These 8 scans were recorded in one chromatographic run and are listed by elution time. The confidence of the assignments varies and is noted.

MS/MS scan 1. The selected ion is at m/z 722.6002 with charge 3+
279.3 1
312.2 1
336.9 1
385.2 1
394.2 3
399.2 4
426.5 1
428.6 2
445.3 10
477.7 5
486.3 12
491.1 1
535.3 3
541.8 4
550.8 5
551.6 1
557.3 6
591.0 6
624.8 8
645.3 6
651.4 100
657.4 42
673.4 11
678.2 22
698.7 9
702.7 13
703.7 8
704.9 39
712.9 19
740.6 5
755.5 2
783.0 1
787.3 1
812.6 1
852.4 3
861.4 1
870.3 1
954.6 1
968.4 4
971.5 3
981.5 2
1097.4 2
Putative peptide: (tmt)-SQPS(ph)SGDEDS(ph)DDASSHR
Estimated confidence: uncertain, 50%
Not ruled out: (tmt)-SQPSS(ph)GDEDS(ph)DDASSHR (uncertain, 45%)
Too few site-determining ions to place the modification firmly.
Precursor neutral mass: 2164.779 Da
Fragment ions (top candidate):
312.2 → y2
399.2 → y3
486.3 → y4
557.3 → y5
477.7 → y8^2+
535.3 → y9^2+
657.4 → y11^2+
445.3 → b2
968.4 → b7
1097.4 → b8
428.6 → y8-98^2+
971.5 → y9-98
550.8 → y10-98^2+
852.4 → y15-18^2+
698.7 → b11-98^2+

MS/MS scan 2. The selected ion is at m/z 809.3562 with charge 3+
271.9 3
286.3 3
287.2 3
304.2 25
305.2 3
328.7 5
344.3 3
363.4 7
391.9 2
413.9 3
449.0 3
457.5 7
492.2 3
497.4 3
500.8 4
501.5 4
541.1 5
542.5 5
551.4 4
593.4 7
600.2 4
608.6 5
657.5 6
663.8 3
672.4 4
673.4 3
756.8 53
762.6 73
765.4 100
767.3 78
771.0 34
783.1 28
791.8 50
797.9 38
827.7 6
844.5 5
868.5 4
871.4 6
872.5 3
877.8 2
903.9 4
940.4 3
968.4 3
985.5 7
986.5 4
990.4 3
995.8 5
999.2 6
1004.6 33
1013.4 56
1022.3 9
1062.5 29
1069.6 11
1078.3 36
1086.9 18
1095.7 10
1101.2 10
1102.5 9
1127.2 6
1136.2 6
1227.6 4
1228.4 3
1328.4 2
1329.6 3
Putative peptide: (tmt)-RRNS(ph)TSSTNQNMFC(cam)EER
Estimated confidence: uncertain, 60%
Not ruled out: (tmt)-RRNSTS(ph)STNQNMFC(cam)EER (outside chance, 20%); (tmt)-RRNSTSS(ph)TNQNMFC(cam)EER (outside chance, 10%); (tmt)-RRNST(ph)SSTNQNMFC(cam)EER (outside chance, 5%)
Too few site-determining ions to place the modification firmly.
Precursor neutral mass: 2425.047 Da
Fragment ions (top candidate):
304.2 → y2
593.4 → y4
871.4 → y6
985.5 → y7
1227.6 → y9
542.5 → b2
271.9 → b2^2+
657.5 → b9^2+
286.3 → y2-18
287.2 → y2-17
968.4 → y7-17
363.4 → b4-98^2+
413.9 → b5-98^2+
457.5 → b6-98^2+
500.8 → b7-98^2+
551.4 → b8-98^2+
608.6 → b9-98^2+
672.4 → b10-98^2+
868.5 → b13-98^2+
1013.4 → b15-98^2+
872.5 → y6 isotope
986.5 → y7 isotope
1228.4 → y9 isotope

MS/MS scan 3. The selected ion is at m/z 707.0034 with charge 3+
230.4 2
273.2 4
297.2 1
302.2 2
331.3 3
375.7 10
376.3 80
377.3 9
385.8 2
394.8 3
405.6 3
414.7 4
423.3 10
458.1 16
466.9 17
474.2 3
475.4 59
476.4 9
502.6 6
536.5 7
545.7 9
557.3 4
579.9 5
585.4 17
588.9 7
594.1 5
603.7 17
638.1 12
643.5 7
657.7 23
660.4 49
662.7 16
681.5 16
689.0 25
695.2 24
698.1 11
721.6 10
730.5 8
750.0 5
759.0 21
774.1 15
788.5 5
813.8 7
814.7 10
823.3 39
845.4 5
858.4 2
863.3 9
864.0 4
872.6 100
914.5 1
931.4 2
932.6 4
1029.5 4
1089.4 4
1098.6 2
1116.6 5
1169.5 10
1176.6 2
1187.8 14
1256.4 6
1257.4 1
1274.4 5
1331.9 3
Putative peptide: (tmt)-LDSS(ph)DSDSASGQGQVK(tmt)
Estimated confidence: uncertain, 45%
Not ruled out: (tmt)-LDSSDS(ph)DSASGQGQVK(tmt) (outside chance, 30%); (tmt)-LDS(ph)SDSDSASGQGQVK(tmt) (outside chance, 20%)
Too few site-determining ions to place the modification firmly.
Precursor neutral mass: 2117.988 Da
Fragment ions (top candidate):
376.3 → y1
475.4 → y2
660.4 → y4
788.5 → y5
394.8 → y5^2+
845.4 → y6
423.3 → y6^2+
932.6 → y7
466.9 → y7^2+
502.6 → y8^2+
1029.5 → b7
1116.6 → b8
1274.4 → b10
730.5 → b12^2+
759.0 → b13^2+
872.6 → b15^2+
643.5 → y4-17
931.4 → b7-98
1089.4 → b9-98
1169.5 → b9-18
1176.6 → b10-98
588.9 → b10-98^2+
681.5 → b12-98^2+
721.6 → b12-18^2+
750.0 → b13-18^2+
774.1 → b14-98^2+
813.8 → b14-18^2+
863.3 → b15-18^2+
545.7 → b9-98^2+ or y9^2+
585.4 → y3-18 or b9-18^2+
603.7 → y10^2+ or y3
638.1 → b10^2+ or y11-18^2+
377.3 → y1 isotope
476.4 → y2 isotope

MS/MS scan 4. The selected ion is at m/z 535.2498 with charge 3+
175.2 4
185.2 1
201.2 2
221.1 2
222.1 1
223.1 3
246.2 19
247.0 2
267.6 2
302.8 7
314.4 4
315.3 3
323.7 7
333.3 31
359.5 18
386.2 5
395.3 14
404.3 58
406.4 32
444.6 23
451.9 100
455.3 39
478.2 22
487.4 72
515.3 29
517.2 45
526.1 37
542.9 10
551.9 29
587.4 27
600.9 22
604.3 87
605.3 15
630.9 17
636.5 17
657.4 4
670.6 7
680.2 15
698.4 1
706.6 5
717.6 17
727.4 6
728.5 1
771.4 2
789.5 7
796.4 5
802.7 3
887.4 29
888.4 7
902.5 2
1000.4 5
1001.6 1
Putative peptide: (tmt)-SS(ph)SVGC(cam)LAEASAR
Estimated confidence: uncertain, 55%
Not ruled out: (tmt)-S(ph)SSVGC(cam)LAEASAR (uncertain, 40%)
Too few site-determining ions to place the modification firmly.
Precursor neutral mass: 1602.728 Da
Fragment ions (top candidate):
175.2 → y1
246.2 → y2
333.3 → y3
404.3 → y4
604.3 → y6
302.8 → y6^2+
359.5 → y7^2+
517.2 → y10^2+
727.4 → b5
887.4 → b6
444.6 → b6^2+
1000.4 → b7
600.9 → b9^2+
636.5 → b10^2+
680.2 → b11^2+
515.3 → y5-18
789.5 → b6-98
395.3 → b6-98^2+
902.5 → b7-98
451.9 → b7-98^2+
487.4 → b8-98^2+
587.4 → b10-98^2+
630.9 → b11-98^2+
706.6 → b12-18^2+
551.9 → b9-98^2+ or y11-18^2+
605.3 → y6 isotope
728.5 → b5 isotope
888.4 → b6 isotope
1001.6 → b7 isotope

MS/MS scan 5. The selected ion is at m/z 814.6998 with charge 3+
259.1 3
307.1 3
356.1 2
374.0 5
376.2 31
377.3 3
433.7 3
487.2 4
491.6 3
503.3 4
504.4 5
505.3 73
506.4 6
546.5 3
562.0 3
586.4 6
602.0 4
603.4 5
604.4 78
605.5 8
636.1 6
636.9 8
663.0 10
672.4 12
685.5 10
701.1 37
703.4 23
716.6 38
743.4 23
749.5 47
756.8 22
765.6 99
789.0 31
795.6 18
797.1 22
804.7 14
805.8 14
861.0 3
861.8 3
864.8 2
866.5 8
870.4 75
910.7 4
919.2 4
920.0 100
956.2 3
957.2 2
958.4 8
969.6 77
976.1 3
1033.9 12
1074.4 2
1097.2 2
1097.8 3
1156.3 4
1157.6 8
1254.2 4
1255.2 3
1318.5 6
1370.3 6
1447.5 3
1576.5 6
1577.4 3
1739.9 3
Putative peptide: (tmt)-TADS(ph)SSSEDEEEYVVEK(tmt)
Estimated confidence: probable, 90%
Mods: a TMT 6/10/11-plex tag on the N-terminus, phosphorylation on S4 and a TMT 6/10/11-plex tag on K17; Calculated mass: 2441.0776 Da; Precursor neutral mass: 2441.078 Da
Fragment ions:
376.2 → y1
505.3 → y2
604.4 → y3
703.4 → y4
866.5 → y5
433.7 → y5^2+
749.5 → y10^2+
1074.4 → b8
1318.5 → b10
1447.5 → b11
1576.5 → b12
789.0 → b12^2+
870.4 → b13^2+
920.0 → b14^2+
969.6 → b15^2+
1033.9 → b16^2+
487.2 → y2-18
546.5 → b9-98^2+
743.4 → a5
377.3 → y1 isotope
506.4 → y2 isotope
605.5 → y3 isotope
1577.4 → b12 isotope

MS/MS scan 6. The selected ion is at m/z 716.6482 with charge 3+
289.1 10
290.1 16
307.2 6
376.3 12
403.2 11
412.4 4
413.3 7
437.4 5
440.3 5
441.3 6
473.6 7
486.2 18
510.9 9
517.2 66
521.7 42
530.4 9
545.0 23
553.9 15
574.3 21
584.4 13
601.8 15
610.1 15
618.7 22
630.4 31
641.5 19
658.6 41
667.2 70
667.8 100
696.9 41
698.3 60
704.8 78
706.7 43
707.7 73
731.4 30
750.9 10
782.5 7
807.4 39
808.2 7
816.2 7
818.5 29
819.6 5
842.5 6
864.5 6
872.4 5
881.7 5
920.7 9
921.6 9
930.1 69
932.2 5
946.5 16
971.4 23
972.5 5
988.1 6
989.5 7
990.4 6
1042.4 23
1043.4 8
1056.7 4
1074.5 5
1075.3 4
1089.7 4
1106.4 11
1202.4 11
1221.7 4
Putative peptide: (tmt)-GS(ph)LDC(cam)EAC(cam)QSTLNIDR
Estimated confidence: secure, 99%
Mods: a TMT 6/10/11-plex tag on the N-terminus, phosphorylation on S2, carbamidomethylation on C5 and carbamidomethylation on C8; Calculated mass: 2146.9227 Da; Precursor neutral mass: 2146.923 Da
Fragment ions:
290.1 → y2
403.2 → y3
517.2 → y4
630.4 → y5
731.4 → y6
818.5 → y7
946.5 → y8
473.6 → y8^2+
1106.4 → y9
553.9 → y9^2+
971.4 → b6
486.2 → b6^2+
1042.4 → b7
521.7 → b7^2+
1202.4 → b8
601.8 → b8^2+
930.1 → b14^2+
782.5 → y13-18^2+
584.4 → b4-98
750.9 → b11-18^2+
807.4 → b12-18^2+
864.5 → b13-18^2+
819.6 → y7 isotope
972.5 → b6 isotope
1043.4 → b7 isotope

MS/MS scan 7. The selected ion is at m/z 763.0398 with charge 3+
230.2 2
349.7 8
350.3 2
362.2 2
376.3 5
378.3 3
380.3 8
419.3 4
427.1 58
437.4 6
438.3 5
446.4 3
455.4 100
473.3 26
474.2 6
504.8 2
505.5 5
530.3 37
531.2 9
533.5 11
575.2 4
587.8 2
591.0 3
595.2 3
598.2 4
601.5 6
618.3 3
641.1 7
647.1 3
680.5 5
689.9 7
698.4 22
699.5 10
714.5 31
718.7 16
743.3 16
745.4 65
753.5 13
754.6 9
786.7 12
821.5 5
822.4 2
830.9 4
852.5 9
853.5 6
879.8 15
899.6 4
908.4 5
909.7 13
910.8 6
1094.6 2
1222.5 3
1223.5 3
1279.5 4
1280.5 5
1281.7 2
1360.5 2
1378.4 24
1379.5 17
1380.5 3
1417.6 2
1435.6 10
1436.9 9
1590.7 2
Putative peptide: (tmt)-FAFSS(ph)EDEGVGPGPAGPK(tmt)
Estimated confidence: uncertain, 50%
Not ruled out: (tmt)-FAFS(ph)SEDEGVGPGPAGPK(tmt) (uncertain, 45%)
Too few site-determining ions to place the modification firmly.
Precursor neutral mass: 2286.098 Da
Fragment ions (top candidate):
376.3 → y1
473.3 → y2
530.3 → y3
601.5 → y4
698.4 → y5
349.7 → y5^2+
378.3 → y6^2+
852.5 → y7
427.1 → y7^2+
909.7 → y8
455.4 → y8^2+
504.8 → y9^2+
533.5 → y10^2+
595.2 → b3
1222.5 → b8
1279.5 → b9
1378.4 → b10
689.9 → b10^2+
1435.6 → b11
718.7 → b11^2+
879.8 → b15^2+
680.5 → y5-18
1280.5 → b10-98
1360.5 → b10-18
1417.6 → b11-18
830.9 → b15-98^2+
474.2 → y2 isotope
531.2 → y3 isotope
699.5 → y5 isotope
853.5 → y7 isotope
910.8 → y8 isotope
1379.5 → b10 isotope

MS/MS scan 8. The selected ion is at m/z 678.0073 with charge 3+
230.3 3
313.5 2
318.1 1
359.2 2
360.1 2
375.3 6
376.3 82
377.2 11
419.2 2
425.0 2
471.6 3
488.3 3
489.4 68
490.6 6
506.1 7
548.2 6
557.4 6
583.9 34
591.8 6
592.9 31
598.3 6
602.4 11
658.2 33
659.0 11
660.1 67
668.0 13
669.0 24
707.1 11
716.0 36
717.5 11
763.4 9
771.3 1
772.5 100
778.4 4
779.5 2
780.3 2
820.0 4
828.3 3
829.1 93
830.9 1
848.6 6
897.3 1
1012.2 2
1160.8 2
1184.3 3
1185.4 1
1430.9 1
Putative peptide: (tmt)-SS(ph)PQSTDTAMDLLK(tmt)
Estimated confidence: favoured, 75%
Not ruled out: (tmt)-S(ph)SPQSTDTAMDLLK(tmt) (outside chance, 10%); (tmt)-SSPQS(ph)TDTAMDLLK(tmt) (outside chance, 10%)
Too few site-determining ions to place the modification firmly.
Precursor neutral mass: 2031.000 Da
Fragment ions (top candidate):
376.3 → y1
489.4 → y2
602.4 → y3
717.5 → y4
848.6 → y5
425.0 → y5^2+
897.3 → b6
557.4 → b8^2+
592.9 → b9^2+
658.2 → b10^2+
716.0 → b11^2+
772.5 → b12^2+
829.1 → b13^2+
778.4 → b5-18
548.2 → b8-18^2+
583.9 → b9-18^2+
707.1 → b11-18^2+
763.4 → b12-18^2+
820.0 → b13-18^2+
377.2 → y1 isotope
490.6 → y2 isotope
779.5 → b5-18 isotope

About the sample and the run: Derived from Homo sapiens. RIPA lysis, FASP trypsin/LysC digestion, TMT10-plex labelling, TiO2 and Fe-NTA phosphopeptide enrichment, basic pH RP fractionation into 18 super-fractions, nanoLC C18, Orbitrap Fusion Lumos SPS-MS3. Proteolysis was carried out with trypsin. Instrument for these spectra: Orbitrap Fusion Lumos. Fragments were measured at unit resolution, so match them within 0.5 m/z.